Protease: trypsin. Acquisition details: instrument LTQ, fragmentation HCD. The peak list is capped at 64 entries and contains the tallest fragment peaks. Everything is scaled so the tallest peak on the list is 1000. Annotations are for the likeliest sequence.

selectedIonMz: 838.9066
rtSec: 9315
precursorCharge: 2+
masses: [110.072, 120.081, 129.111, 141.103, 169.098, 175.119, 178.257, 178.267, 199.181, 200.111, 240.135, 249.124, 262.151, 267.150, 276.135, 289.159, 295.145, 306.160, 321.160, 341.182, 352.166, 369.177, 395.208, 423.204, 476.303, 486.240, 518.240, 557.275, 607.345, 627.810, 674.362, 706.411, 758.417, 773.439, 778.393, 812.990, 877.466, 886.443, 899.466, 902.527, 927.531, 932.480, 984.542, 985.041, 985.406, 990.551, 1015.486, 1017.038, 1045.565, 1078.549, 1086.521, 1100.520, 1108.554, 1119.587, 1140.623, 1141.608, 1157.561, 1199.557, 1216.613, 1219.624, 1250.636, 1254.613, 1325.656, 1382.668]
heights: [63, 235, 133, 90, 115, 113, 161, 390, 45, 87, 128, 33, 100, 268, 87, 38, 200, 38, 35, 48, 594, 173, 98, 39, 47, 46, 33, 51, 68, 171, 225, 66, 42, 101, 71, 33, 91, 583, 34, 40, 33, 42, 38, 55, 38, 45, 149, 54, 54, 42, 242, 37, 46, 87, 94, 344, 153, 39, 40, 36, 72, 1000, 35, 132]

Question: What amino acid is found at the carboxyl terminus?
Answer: The residue is arginine (R).

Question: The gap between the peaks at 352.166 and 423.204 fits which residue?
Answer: Here the gap is 71.038, a match for alanine (A) with its residue mass of 71.037.

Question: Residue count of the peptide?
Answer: Length: 15 residues.

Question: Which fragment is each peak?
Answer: Imm-F 120.081, int(AP-CO) 141.103, int(AP) 169.098, y1 175.119, int(APA) 240.135, a2 267.150, int(FGA) 276.135, b2 295.145, b3 352.166, int(PAAE) 369.177, a4 395.208, b4 423.204, y11^2 627.810, y5 674.362, y7 886.443, y8 1015.486, y9 1086.521, y10 1157.561, y11 1254.613, y12 1325.656, y13 1382.668

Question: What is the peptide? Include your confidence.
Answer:
  FFGAPAAEPDWEALR 0.99

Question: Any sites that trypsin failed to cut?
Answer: There are none.

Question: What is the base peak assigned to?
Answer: That peak, m/z 1254.613, is y11: the last 11 residues (PAAEPDWEALR), charge 1+.

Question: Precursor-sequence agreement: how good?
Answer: The error is -0.5 ppm, given a calculated m/z of 838.9070.

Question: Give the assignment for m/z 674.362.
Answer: mz=674.362; ion=y5; description=the last 5 residues (WEALR), charge 1+